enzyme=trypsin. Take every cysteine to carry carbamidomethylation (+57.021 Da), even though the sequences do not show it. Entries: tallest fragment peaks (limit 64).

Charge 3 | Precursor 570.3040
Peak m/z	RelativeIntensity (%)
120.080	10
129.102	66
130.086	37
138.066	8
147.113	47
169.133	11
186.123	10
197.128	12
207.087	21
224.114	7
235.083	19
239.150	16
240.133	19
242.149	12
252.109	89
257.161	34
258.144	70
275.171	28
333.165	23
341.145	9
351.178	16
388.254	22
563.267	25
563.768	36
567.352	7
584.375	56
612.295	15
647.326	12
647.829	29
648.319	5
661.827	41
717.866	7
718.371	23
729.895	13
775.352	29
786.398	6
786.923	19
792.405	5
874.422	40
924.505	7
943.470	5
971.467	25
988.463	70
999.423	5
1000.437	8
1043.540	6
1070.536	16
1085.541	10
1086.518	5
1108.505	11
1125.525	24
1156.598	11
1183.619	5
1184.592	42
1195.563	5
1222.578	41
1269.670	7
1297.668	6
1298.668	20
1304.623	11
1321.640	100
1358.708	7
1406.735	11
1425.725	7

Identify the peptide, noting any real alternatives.
HNVFMRPQDPVIQK
ID confidence: 0.99

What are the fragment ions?
y1 = 147.113, y2 = 275.171, y3 = 388.254, y5 = 584.375, y8 = 924.505, y11 = 1358.708, b2 = 252.109, b3 = 351.178, b9 = 1125.525, b9(2+) = 563.267, b10 = 1222.578, b11 = 1321.640, b12(2+) = 717.866, y1-18 = 129.102, y1-17 = 130.086, y2-18 = 257.161, y2-17 = 258.144, y5-17 = 567.352, b2-17 = 235.083, b3-18 = 333.165, b9-17 = 1108.505, b11-17 = 1304.623, a2 = 224.114, internal-PV-28 = 169.133, internal-PV = 197.128, internal-IQ = 242.149, internal-PQD = 341.145, immonium F = 120.080

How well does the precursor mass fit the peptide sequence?
Taking 570.3032 as the calculated m/z, the error equals +1.3 ppm.

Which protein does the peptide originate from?
hydroxyacylglutathione hydrolase (SMACR_02597, A0A8S9A722), residues 247 to 260.